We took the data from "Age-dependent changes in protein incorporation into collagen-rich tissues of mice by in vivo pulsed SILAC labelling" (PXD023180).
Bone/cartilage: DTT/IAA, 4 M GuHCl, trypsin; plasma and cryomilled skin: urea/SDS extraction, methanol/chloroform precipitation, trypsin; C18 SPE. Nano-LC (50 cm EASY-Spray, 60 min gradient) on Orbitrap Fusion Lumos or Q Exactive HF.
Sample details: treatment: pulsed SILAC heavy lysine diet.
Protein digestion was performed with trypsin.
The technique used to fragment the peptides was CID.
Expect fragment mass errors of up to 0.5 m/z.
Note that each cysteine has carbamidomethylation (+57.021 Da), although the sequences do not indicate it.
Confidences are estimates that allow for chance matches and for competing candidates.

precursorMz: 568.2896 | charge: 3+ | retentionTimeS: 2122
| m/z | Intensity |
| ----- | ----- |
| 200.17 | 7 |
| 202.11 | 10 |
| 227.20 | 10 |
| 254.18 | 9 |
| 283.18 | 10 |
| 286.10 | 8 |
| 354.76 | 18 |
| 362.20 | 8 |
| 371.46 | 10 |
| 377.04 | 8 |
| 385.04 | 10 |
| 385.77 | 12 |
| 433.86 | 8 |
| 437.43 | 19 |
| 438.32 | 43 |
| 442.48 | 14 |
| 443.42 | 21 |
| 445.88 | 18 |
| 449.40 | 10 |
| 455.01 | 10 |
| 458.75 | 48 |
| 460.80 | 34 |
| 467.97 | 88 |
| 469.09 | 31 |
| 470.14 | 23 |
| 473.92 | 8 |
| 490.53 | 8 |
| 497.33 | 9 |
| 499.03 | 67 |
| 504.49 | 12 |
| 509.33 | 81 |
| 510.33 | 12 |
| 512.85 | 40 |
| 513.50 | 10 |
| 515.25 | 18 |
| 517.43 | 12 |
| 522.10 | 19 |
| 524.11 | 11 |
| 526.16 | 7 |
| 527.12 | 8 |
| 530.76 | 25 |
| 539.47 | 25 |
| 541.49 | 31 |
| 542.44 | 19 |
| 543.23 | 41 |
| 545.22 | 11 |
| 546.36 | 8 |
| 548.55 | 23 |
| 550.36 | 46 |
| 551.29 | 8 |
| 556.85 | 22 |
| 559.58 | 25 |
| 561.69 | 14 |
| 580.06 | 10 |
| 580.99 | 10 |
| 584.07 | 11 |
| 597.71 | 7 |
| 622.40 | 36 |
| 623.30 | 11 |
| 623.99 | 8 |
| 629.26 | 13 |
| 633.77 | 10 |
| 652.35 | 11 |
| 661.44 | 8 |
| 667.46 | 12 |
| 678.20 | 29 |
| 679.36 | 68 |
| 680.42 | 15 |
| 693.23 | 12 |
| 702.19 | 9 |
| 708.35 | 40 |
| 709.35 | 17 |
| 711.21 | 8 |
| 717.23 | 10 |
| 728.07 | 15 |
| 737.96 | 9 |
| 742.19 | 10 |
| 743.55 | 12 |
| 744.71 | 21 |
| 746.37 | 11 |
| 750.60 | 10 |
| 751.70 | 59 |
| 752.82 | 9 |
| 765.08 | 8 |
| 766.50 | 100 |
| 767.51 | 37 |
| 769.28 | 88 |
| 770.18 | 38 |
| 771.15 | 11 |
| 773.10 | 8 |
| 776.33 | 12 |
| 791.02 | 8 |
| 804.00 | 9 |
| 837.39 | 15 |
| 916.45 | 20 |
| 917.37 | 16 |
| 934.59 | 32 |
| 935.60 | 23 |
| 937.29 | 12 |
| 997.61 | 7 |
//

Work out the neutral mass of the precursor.
The expression (m/z − 1.00728) × 3 evaluates to 1701.847 Da.

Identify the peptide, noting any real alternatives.
- SNM[Oxidation]GHPEPASGLAALTK[Label:13C(6)] | 0.95

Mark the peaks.
y2	254.18
y4	438.32
y5	509.33
y6	622.40
y7	679.36
y8	766.50
y10	934.59
y10 2+	467.97
y12 2+	580.99
y15 2+	751.70
b2	202.11
b5	543.23
b7	769.28
b8 2+	433.86
b10 2+	512.85
b11 2+	541.49
b12 2+	597.71
y7-H2O	661.44
b5-NH3	526.16
a5	515.25
y5 13C	510.33
y6 13C	623.30
y7 13C	680.42
y8 13C	767.51
b7 13C	770.18
y10 13C	935.60

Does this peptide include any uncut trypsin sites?
Missed sites: 0.

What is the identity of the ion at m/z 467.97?
m/z 467.97 is labelled y10 2+, which refers to the last 10 residues (PASGLAALTK), charge 2+.

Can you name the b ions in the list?
b2, b5, b7, b8, b10, b11 and b12.